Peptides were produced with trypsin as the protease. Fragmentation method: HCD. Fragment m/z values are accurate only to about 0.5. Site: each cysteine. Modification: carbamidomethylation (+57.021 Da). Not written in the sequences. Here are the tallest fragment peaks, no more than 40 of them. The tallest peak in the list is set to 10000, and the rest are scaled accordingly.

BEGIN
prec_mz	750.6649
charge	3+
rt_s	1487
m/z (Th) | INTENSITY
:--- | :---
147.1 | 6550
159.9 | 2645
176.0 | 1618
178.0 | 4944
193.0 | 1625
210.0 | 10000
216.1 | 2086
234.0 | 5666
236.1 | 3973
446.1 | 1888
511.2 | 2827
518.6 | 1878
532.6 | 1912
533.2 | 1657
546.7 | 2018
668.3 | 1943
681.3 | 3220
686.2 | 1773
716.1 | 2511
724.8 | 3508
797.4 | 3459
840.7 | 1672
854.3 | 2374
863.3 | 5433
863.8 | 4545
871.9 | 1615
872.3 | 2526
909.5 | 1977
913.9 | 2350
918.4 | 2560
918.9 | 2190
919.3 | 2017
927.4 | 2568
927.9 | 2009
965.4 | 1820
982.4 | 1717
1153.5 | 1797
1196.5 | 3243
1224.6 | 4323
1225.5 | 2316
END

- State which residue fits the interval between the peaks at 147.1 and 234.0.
  Observed difference: 86.9. Matching residue: serine (S). Residue mass: 87.0.

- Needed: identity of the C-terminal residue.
  Q, that is, glutamine.

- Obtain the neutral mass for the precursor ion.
  Result 2248.973 Da; calc: (m/z − 1.00728) × 3.

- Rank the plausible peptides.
  RPGAEPGNEGSTAHSYNQYSQ (high)

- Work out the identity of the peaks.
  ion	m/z
y1+	147.1
y2-H2O+	216.1
y2+	234.0
b2-H2O+	236.1
b5+	511.2
b14++	681.3
b15++	724.8
b16-H2O++	797.4
b17-H2O++	854.3
b17++	863.3
y7-NH3+	872.3
b18-H2O++	918.4
b18++	927.4
b10+	965.4
b12+	1153.5
b13+	1224.6
b13+ isotope	1225.5

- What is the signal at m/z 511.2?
  The annotation at m/z 511.2 is b5+, which stands for the first 5 residues (RPGAE), charge 1+.